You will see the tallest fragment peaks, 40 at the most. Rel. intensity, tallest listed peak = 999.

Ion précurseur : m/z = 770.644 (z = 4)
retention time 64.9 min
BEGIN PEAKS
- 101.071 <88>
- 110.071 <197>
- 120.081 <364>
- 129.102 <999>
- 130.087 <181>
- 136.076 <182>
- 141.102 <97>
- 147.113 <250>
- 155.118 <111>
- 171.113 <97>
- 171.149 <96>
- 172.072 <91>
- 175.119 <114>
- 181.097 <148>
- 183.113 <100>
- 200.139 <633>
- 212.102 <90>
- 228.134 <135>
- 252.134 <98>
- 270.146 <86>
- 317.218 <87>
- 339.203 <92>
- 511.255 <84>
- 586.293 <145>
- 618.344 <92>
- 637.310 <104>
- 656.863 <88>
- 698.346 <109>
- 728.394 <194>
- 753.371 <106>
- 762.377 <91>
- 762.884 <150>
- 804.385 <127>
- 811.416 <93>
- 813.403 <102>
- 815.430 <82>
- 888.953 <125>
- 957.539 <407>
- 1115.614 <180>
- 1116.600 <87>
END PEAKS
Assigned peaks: 147.113 [y1], 317.218 [y3], 618.344 [y6], 957.539 [y9], 1115.614 [y11], 728.394 [y15 2+], 815.430 [y17 2+], 888.953 [y18 2+], 228.134 [b2], 129.102 [y1-H2O], 130.087 [y1-NH3], 339.203 [b3-NH3], 804.385 [b14-NH3 2+], 200.139 [a2], 171.113 [int(GL)], 172.072 [int(GN)], 212.102 [int(PN)], 252.134 [int(PTA-H2O)], 270.146 [int(PTA)], 120.081 [imm. F]
Top hit: NIKSM(ox)WEKGNVFSSPTAAGTPNKETAGLK (probable, 90%)
Elemental formula: C134H215N37O44S
Calculated mass: 3078.5444 Da
Organism: Homo sapiens
Measured neutral mass: 3078.547 Da
Order not fixed by the main ion series: N1-I2, K3-V11, P15-A18, G19-T20, P21-K23, E24-A26, G27-L28

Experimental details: The origin of the sample is Homo sapiens. Sample conditions: material: primary fibroblasts; treatment: untreated control; extract: nuclear protein fraction; method: LC-MS/MS Q Exactive, data-dependent, label-free. Cleaved with trypsin. How were the ions fragmented? By HCD.